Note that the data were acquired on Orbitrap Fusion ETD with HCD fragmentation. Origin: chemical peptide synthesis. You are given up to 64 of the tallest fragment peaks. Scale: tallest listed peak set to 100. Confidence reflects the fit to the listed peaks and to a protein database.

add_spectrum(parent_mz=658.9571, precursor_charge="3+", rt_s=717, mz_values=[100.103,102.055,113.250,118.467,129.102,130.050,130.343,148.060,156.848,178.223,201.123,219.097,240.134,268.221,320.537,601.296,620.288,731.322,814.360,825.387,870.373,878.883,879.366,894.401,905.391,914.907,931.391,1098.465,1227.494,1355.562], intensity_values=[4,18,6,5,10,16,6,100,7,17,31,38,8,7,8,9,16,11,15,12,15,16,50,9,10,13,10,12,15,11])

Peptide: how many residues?
Length: 18 residues.

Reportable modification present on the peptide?
No reportable modification.

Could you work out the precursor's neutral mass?
1973.849 Da, i.e. (m/z − 1.00728) × 3.

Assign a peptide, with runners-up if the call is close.
LSTQHEESADEQKGSEAE, 0.99

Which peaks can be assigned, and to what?
148.060 y1; 879.366 y16-17^2; 219.097 y2; 201.123 b2; 102.055 imm(E); 620.288 y6; 130.050 y1-18; 878.883 b16^2; 814.360 b15^2; 870.373 b16-17^2; 1098.465 b10; 731.322 y7-17; 1355.562 b12; 931.391 y17^2; 905.391 b17-18^2; 894.401 b8-18

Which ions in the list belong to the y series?
y1, y2, y6 and y17.